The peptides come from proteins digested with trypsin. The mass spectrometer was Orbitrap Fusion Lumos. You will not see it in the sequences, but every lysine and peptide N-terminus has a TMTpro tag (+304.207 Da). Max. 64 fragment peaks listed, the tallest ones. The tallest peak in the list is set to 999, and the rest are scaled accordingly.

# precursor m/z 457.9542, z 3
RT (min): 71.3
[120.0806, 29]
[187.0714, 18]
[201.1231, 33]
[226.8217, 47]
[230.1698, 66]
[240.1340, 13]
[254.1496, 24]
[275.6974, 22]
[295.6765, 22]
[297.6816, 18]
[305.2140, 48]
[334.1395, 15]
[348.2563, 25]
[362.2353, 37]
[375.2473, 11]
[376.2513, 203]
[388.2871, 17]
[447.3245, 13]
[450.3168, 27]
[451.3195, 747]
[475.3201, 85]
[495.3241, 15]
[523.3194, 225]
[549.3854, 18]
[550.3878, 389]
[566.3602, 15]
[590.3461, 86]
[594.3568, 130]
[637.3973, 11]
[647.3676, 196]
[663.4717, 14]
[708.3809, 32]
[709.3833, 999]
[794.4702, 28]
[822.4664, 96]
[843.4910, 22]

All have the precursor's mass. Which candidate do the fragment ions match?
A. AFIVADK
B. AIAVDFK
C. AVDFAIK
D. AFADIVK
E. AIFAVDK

D.

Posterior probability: 0.99
Ion assignments: 451.3195 y1 | 550.3878 y2 | 275.6974 y2^2 | 663.4717 y3 | 376.2513 b1 | 523.3194 b2 | 594.3568 b3 | 709.3833 b4 | 822.4664 b5 | 348.2563 a1 | 495.3241 a2 | 566.3602 a3 | 794.4702 a5 | 187.0714 internal AD | 334.1395 internal FAD | 120.0806 imm(F) | 305.2140 tag ion